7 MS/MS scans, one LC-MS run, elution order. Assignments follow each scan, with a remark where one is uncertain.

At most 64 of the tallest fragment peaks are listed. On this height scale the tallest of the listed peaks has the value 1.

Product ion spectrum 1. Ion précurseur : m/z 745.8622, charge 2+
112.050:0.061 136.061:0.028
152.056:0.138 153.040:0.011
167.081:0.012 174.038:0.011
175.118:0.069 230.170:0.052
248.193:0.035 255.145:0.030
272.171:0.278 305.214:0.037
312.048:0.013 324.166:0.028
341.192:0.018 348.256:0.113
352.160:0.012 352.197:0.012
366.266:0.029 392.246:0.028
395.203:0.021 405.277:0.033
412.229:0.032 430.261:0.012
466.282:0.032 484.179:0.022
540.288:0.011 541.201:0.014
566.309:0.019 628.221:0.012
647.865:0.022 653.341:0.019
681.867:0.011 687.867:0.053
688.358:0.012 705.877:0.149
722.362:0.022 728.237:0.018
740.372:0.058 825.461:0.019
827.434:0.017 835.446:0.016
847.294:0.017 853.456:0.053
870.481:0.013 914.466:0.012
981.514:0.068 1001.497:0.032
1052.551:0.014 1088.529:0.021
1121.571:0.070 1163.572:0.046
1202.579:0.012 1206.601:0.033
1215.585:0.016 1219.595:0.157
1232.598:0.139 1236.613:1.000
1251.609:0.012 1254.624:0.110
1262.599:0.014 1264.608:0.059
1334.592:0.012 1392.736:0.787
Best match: (+304.21)-SSSVSSVNS(+79.97)PR
Reliability: high, 90%
Assigned peaks: [(175.118, "y1 +R"), (272.171, "y2 +P"), (392.246, "b1 +(+304.21)-S"), (566.309, "b3 +SS"), (1052.551, "b8"), (255.145, "y2-NH3"), (341.192, "y3-H3PO4"), (827.434, "y8-H3PO4"), (914.466, "y9-H3PO4"), (1001.497, "y10-H3PO4"), (1121.571, "b9-H3PO4"), (305.214, "whole tag")]

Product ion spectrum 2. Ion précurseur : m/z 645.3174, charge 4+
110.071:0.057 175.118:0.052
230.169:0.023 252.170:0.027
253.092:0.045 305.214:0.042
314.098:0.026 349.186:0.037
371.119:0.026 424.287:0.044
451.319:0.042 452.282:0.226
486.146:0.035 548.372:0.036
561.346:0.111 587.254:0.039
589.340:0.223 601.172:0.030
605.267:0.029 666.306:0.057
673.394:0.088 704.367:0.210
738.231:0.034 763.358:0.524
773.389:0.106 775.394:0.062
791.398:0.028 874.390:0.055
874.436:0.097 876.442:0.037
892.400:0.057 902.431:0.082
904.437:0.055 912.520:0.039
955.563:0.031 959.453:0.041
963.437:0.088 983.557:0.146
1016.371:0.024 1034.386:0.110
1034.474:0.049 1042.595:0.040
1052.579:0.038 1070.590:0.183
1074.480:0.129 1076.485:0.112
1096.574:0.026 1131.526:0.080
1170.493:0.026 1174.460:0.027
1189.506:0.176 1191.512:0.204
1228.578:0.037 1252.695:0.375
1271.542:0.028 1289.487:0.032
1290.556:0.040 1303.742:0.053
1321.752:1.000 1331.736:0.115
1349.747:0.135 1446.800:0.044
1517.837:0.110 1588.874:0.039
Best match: no confident match

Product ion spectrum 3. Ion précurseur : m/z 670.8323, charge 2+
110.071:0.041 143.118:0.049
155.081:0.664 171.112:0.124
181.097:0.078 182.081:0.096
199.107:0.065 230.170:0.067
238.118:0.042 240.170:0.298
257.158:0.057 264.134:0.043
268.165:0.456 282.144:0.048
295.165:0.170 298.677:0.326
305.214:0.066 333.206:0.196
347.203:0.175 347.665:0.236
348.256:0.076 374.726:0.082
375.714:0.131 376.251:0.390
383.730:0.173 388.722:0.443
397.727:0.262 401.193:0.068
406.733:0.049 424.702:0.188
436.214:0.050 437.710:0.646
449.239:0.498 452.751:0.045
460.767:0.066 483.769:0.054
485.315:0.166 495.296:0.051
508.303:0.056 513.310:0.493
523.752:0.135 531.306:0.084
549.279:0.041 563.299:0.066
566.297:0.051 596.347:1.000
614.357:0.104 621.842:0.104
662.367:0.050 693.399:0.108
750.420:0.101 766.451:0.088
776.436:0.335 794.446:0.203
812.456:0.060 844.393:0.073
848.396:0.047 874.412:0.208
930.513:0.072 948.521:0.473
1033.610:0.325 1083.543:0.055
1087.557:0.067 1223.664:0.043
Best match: no peptide assigned

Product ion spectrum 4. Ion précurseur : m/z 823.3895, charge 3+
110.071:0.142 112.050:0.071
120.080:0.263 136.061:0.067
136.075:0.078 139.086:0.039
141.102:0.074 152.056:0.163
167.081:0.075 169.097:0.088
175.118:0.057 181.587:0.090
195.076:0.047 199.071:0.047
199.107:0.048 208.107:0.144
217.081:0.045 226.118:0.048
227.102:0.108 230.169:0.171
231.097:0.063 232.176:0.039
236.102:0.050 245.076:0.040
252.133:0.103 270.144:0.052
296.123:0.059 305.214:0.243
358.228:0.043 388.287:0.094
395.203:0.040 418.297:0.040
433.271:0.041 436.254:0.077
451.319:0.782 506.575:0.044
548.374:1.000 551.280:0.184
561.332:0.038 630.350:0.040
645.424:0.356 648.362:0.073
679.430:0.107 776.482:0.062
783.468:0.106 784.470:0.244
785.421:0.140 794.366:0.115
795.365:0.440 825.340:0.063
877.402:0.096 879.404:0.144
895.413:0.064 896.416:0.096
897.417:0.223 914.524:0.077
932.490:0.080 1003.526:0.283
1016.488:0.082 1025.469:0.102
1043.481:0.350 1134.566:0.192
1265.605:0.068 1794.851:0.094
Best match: (+304.21)-MDAGDTFPATEESS(+79.97)PPK(+304.21)
Reliability: low, 60%
Runners-up: (+304.21)-MDAGDTFPATEES(+79.97)SPPK(+304.21) [very low, 15%]; (+304.21)-MDAGDTFPAT(+79.97)EESSPPK(+304.21) [very low, 10%]
Assigned peaks for the first candidate: [(451.319, "y1 +K(+304.21)"), (548.374, "y2 +P"), (645.424, "y3 +P"), (436.254, "b1 +(+304.21)-M"), (551.280, "b2 +D"), (794.366, "b5 +AGD"), (895.413, "b6 +T"), (877.402, "b6-H2O"), (252.133, "PAT-H2O internal"), (270.144, "PAT internal"), (120.080, "imm F"), (305.214, "whole tag")]

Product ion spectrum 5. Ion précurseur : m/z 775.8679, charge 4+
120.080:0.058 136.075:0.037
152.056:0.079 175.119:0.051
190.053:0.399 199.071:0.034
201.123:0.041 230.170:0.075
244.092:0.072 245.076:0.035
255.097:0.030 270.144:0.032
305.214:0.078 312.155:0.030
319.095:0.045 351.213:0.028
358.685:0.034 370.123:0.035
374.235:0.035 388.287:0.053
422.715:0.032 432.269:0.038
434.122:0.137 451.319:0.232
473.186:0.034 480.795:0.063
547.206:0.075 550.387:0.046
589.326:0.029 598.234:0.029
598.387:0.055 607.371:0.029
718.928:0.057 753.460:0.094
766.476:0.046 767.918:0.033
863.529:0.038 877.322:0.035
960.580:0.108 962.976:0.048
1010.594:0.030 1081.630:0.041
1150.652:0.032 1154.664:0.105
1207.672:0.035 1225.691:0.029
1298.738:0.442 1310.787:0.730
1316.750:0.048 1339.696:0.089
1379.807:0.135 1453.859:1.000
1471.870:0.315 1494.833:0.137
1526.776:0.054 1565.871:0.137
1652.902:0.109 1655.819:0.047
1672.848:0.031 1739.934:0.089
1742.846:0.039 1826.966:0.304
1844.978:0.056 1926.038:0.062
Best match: (+42.01)-M(+15.99)EDIDQSSLVSSSADS(+79.97)PPRPPPAFK(+304.21)
Reliability: high, 95%
Assigned peaks: [(451.319, "y1 +K(+304.21)"), (598.387, "y2 +F"), (766.476, "y4 +PA"), (863.529, "y5 +P"), (432.269, "y5 2+"), (960.580, "y6 +P"), (480.795, "y6 2+"), (607.371, "y8 2+ +PR"), (1310.787, "y9 +P"), (962.976, "y15 2+"), (190.053, "b1 +(+42.01)-M(+15.99)"), (319.095, "b2 +E"), (434.122, "b3 +D"), (547.206, "b4 +I"), (877.322, "b7 +DQS"), (1379.807, "y10-H3PO4"), (1494.833, "y11-H3PO4"), (1565.871, "y12-H3PO4"), (1652.902, "y13-H3PO4"), (1739.934, "y14-H3PO4"), (1826.966, "y15-H3PO4"), (1926.038, "y16-H3PO4"), (255.097, "b2-CH4SO"), (370.123, "b3-CH4SO"), (598.234, "b5-CH4SO"), (201.123, "SL internal"), (244.092, "DQ internal"), (245.076, "ED internal"), (351.213, "PPR internal"), (473.186, "EDID internal"), (120.080, "imm F"), (305.214, "whole tag")]

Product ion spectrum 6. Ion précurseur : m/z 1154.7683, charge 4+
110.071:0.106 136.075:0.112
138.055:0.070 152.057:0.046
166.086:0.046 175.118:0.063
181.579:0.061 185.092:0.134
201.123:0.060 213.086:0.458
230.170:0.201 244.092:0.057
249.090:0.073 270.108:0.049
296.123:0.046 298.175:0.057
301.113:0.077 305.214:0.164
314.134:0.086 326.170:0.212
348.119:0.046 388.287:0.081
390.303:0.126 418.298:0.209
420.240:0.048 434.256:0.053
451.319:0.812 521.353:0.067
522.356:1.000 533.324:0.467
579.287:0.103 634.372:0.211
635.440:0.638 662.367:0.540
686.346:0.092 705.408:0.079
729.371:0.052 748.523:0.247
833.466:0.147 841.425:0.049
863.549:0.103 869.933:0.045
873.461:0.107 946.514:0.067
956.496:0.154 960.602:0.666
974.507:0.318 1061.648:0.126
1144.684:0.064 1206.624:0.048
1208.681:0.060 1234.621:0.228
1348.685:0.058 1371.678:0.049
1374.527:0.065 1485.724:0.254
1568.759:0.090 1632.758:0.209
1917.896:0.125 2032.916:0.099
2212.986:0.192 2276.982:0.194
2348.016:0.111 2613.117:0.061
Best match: (+304.21)-IDEPNTPYHNM(+15.99)IGDDEDAYS(+79.97)DSEGNEVM(+15.99)TPDILAK(+304.21)
Reliability: low, 50%
Runners-up: (+304.21)-IDEPNTPYHNM(+15.99)IGDDEDAYSDS(+79.97)EGNEVM(+15.99)TPDILAK(+304.21) [low, 45%]
Assigned peaks for the first candidate: [(451.319, "y1 +K(+304.21)"), (522.356, "y2 +A"), (635.440, "y3 +L"), (748.523, "y4 +I"), (863.549, "y5 +D"), (960.602, "y6 +P"), (1061.648, "y7 +T"), (1208.681, "y8 +M(+15.99)"), (418.298, "b1 +(+304.21)-I"), (533.324, "b2 +D"), (662.367, "b3 +E"), (873.461, "b5 +PN"), (974.507, "b6 +T"), (1234.621, "b8 +PY"), (1371.678, "b9 +H"), (686.346, "b9 2+"), (1485.724, "b10 +N"), (1632.758, "b11 +M(+15.99)"), (1917.896, "b14 +IGD"), (2032.916, "b15 +D"), (2276.982, "b17 +ED"), (2348.016, "b18 +A"), (1144.684, "y8-CH4SO"), (956.496, "b6-H2O"), (1568.759, "b11-CH4SO"), (2212.986, "b17-CH4SO"), (390.303, "a1"), (634.372, "a3"), (946.514, "a6"), (1206.624, "a8"), (185.092, "PD-CO internal"), (213.086, "PD internal"), (244.092, "NE internal"), (249.090, "M(+15.99)T internal"), (296.123, "TPD-H2O internal"), (301.113, "EGN internal"), (314.134, "TPD internal"), (326.170, "PDI internal"), (110.071, "imm H"), (136.075, "imm Y"), (305.214, "whole tag")]

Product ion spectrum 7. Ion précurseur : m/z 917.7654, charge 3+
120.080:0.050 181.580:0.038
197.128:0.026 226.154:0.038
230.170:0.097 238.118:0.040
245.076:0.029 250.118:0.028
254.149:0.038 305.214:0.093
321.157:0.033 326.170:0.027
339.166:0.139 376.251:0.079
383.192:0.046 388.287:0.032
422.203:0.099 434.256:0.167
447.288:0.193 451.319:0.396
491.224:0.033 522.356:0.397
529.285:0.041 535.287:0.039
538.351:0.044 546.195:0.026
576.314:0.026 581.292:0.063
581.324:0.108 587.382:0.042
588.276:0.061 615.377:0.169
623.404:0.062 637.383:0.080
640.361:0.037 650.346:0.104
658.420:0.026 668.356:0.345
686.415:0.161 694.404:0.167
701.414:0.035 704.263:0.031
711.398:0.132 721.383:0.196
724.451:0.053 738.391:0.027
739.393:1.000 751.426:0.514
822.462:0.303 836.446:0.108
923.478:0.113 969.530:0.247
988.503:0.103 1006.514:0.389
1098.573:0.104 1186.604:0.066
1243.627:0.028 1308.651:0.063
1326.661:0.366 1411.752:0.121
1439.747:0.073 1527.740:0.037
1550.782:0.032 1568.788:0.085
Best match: (+304.21)-EFSAPST(+79.97)PTGT(+79.97)LEFAGGDAK(+304.21)
Reliability: low, 55%
Runners-up: (+304.21)-EFSAPST(+79.97)PT(+79.97)GTLEFAGGDAK(+304.21) [low, 40%]
Assigned peaks for the first candidate: [(451.319, "y1 +K(+304.21)"), (522.356, "y2 +A"), (637.383, "y3 +D"), (694.404, "y4 +G"), (751.426, "y5 +G"), (822.462, "y6 +A"), (969.530, "y7 +F"), (1098.573, "y8 +E"), (434.256, "b1 +(+304.21)-E"), (581.324, "b2 +F"), (668.356, "b3 +S"), (739.393, "b4 +A"), (836.446, "b5 +P"), (923.478, "b6 +S"), (650.346, "b3-H2O"), (721.383, "b4-H2O"), (1006.514, "b7-H3PO4"), (640.361, "a3"), (711.398, "a4"), (120.080, "imm F"), (305.214, "whole tag")]

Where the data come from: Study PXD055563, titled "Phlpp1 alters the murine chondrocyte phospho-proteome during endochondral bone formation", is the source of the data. Sample from Mus musculus. Conditions of this sample: material: chondrocytes; extract: phosphopeptide enriched (Fe-NTA); fraction: 01. The digestion used trypsin. Spectrometer: Orbitrap Fusion Lumos.